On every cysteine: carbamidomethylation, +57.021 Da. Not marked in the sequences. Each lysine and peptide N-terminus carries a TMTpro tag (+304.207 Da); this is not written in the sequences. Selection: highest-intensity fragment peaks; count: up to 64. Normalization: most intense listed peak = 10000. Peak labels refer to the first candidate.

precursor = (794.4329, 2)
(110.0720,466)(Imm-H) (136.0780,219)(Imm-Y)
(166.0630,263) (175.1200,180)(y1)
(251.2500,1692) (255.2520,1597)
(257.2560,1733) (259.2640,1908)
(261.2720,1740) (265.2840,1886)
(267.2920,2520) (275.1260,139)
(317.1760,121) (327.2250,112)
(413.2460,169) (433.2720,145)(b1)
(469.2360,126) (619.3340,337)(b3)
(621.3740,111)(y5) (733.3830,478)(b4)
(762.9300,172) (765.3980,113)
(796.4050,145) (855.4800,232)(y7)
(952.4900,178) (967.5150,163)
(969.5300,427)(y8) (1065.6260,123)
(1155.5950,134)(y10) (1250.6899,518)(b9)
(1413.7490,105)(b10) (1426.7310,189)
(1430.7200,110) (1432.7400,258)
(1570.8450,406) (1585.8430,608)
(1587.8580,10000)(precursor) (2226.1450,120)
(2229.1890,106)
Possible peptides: {"QADNPHVALYR": "90%"}
Elemental formula: C64[13C]7H111N19[15N]2O20
Calculated mass: 1586.8490 Da
Precursor error: +1.4 ppm
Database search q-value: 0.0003
Order not shown by the fragments: A2-D3, P5-H6, V7-L9

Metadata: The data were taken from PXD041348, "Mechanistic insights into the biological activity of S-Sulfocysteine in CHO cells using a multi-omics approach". Organism of origin: Cricetulus griseus. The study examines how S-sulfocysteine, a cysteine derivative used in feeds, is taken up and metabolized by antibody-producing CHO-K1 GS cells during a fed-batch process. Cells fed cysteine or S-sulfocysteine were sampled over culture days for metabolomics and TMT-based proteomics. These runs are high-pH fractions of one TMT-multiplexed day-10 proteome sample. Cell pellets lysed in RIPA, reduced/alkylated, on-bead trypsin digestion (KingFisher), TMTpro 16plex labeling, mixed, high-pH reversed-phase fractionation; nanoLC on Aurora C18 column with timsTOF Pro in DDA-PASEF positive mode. The sample: run type: fraction series; strain: CHO-K1 GS; material: cells; extract: tryptic peptides, high pH reversed-phase fraction; fraction: fraction 2. Proteins were digested with trypsin. Instrument of acquisition: timsTOF Pro.